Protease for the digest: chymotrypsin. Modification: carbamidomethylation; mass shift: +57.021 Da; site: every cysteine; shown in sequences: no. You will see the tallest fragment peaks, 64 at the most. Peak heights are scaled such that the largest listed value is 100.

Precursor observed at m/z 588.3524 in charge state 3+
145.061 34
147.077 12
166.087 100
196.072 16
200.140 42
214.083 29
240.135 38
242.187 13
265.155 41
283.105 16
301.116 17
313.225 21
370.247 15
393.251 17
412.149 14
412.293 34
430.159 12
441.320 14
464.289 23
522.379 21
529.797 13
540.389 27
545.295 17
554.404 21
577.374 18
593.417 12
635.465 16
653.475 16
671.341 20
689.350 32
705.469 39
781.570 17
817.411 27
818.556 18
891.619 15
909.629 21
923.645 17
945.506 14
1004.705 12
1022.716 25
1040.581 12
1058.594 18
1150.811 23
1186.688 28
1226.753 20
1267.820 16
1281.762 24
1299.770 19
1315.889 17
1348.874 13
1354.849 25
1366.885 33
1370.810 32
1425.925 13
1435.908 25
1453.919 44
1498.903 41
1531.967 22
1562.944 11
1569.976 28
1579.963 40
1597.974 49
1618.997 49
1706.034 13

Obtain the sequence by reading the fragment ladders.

From precursor m/z 588.3524 and charge 3+, the neutral mass comes to 1762.035 Da.

Reading the y ions from the C-terminus, with water plus a proton (19.018) as the start:
y1 166.087: +147.069 = F
y2 265.155: +99.068 = V
y3 393.251: +128.096 = K
y4 464.289: +71.038 = A
y5 577.374: +113.085 = L/I
y6 705.469: +128.095 = K
y7 818.556: +113.087 = L/I
y? 1315.889: +497.333 = unidentified residues
y? 1531.967: +216.078 = tentatively D + T, or E + S, order unknown
y? 1618.997: +87.030 = S
y? 1706.034: +87.037 = S
From: last y ion; to: whole peptide (MH+); difference: 57.01 = G

For the b series, read from the N-terminus and start from a proton (1.007):
b2 145.061: +144.054 = tentatively G + S, order unknown
b? 689.350: +544.289 = unidentified residues
b? 817.411: +128.061 = Q
b? 945.506: +128.095 = K
b? 1058.594: +113.088 = L/I
b? 1186.688: +128.094 = K
b? 1299.770: +113.082 = L/I
b? 1370.810: +71.040 = A
b? 1498.903: +128.093 = K
b? 1597.974: +99.071 = V
From the last b ion to the whole peptide (MH+, less water): 147.06 = F

Joining the ladders at b 689.350 and y 1315.889: 241.19 = tentatively K + L/I, order unknown

Partial sequence: GSS[216.078 Da][241.19 Da]QKLKLAKVF. L = Leu or Ile.

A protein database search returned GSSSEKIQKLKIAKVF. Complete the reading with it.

SE weighs 216.075, for the gap of 216.078.
KI weighs 241.179, for the gap of 241.19.
Total: 1762.035 Da calculated, 1762.035 Da from the precursor.

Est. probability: 99%
Peak assignments:
166.087	y1
1597.974	b15
1618.997	y14
200.140	internal-AK
265.155	y2
1498.903	b14
1579.963	b15-H2O
705.469	y6
145.061	b2
412.293	internal-IAKV
1370.810	b13
689.350	b7
214.083	b3-H2O
1569.976	a15
1186.688	b11
817.411	b8
1281.762	b12-H2O
464.289	y4
1531.967	y13
313.225	internal-KIA
671.341	b7-H2O
1299.770	b12
1058.594	b10
818.556	y7
577.374	y5
393.251	y3
1315.889	y11
301.116	b4-H2O
370.247	internal-KIQ
945.506	b9
441.320	internal-KIAK
1706.034	y15
242.187	internal-KI
529.797	b10++
430.159	b5-H2O
1040.581	b10-H2O